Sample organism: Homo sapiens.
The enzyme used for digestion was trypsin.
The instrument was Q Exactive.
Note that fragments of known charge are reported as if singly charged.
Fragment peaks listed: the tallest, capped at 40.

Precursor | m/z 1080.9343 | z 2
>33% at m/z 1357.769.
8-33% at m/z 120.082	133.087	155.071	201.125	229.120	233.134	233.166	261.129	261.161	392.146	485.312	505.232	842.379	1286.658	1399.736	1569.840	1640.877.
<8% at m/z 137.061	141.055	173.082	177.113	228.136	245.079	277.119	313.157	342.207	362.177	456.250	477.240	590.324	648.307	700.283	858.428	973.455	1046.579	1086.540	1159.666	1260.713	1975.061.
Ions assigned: 505.232 [y4], 245.079 [b2 +DE], 120.082 [imm. F]
Top candidate: DELEDNGKNFYESDDDQK (50%) or none of these (50%)
Precursor neutral mass: 2159.854 Da